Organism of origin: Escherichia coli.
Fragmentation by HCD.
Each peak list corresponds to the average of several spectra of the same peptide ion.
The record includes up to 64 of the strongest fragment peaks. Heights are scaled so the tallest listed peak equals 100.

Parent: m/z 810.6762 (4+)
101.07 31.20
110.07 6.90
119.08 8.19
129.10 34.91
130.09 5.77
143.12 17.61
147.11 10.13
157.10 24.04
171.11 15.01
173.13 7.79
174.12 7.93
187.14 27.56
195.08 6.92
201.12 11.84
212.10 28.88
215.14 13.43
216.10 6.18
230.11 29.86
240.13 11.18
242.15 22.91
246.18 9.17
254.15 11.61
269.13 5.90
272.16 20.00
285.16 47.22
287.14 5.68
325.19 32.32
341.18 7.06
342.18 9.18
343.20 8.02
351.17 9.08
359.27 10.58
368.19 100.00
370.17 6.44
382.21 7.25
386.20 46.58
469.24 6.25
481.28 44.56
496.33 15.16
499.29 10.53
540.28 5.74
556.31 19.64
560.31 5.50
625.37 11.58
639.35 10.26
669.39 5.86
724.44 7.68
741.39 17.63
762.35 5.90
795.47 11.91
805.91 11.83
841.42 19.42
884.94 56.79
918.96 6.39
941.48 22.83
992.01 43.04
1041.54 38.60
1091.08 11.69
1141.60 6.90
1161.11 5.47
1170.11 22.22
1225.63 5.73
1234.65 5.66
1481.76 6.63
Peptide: (+45.99)-LQTLGLTQGTVVTISAEGEDEQKAVEHLVK (prob. 0.99)
Theoretical neutral mass: 3238.6755 Da
Explained intensity: 62%
Bonds covered: 17 of 29
Species: Escherichia coli
Order not fixed by the main ion series: L1-Q8, G18-K23
Assigned peaks: 101.07 is imm. Q; 110.07 is imm. H; 129.10 is y1-H2O; 130.09 is y1-NH3; 147.11 is y1; 242.15 is y6^3+; 246.18 is y2; 254.15 is internal TLG-H2O; 269.13 is internal TQG-H2O; 272.16 is internal TLG; 287.14 is internal TQG; 325.19 is internal QTL-H2O; 343.20 is internal QTL; 359.27 is y3; 368.19 is internal EQK-H2O; 386.20 is internal EQK; 496.33 is y4; 625.37 is y5; 639.35 is y11-H2O^2+; 724.44 is y6; 741.39 is y13^2+; 795.47 is y7; 805.91 is y14^2+; 841.42 is y15^2+; 884.94 is y16^2+; 941.48 is y17^2+; 992.01 is y18^2+; 1041.54 is y19^2+; 1091.08 is y20^2+; 1141.60 is y21^2+; 1161.11 is y22-H2O^2+; 1170.11 is y22^2+; 1225.63 is y23-NH3^2+; 1481.76 is y13